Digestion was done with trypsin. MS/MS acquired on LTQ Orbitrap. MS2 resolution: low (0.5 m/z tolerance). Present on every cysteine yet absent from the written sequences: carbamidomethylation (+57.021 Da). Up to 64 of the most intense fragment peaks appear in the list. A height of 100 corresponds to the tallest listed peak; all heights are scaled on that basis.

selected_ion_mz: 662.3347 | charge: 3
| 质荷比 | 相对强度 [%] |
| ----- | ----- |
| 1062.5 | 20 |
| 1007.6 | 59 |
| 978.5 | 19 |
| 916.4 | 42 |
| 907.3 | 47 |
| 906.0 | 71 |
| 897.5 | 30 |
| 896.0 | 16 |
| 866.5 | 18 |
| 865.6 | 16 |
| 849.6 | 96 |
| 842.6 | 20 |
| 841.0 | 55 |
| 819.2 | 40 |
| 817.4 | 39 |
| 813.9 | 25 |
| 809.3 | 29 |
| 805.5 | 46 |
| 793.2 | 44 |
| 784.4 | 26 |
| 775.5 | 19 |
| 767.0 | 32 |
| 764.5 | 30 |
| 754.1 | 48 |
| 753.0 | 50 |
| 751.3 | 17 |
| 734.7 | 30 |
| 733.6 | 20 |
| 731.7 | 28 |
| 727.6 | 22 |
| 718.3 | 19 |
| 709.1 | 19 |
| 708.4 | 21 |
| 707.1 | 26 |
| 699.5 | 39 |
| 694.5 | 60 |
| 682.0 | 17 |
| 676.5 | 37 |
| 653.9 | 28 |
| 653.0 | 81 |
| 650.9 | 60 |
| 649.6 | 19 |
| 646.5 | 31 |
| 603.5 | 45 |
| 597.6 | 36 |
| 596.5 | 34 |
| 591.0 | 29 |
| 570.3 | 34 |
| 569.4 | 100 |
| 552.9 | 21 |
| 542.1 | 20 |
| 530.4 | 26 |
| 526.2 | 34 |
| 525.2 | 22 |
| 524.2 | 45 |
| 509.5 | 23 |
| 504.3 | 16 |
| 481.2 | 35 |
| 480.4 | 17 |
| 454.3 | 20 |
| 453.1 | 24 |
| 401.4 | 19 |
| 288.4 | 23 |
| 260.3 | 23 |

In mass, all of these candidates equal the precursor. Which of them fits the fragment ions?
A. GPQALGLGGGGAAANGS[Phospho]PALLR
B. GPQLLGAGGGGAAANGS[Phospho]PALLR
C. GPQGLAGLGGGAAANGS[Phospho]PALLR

Option C. Matching b and y ions: 16 for A, 15 for B and 18 for C.

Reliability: 0.99
Identified fragments:
288.4	y2
401.4	y3
569.4	y5
793.2	y7
907.3	y8
978.5	y9
646.5	y14++
731.7	y16++
767.0	y17++
916.4	y20++
453.1	b5
524.2	b6
694.5	b8
751.3	b9
865.6	b11
1007.6	b13
504.3	b13++
709.1	b17++
849.6	b20++
906.0	b21++
809.3	y8-H3PO4
708.4	b18-H3PO4++
718.3	y6-H2O or y17-H3PO4++
570.3	y5 M+1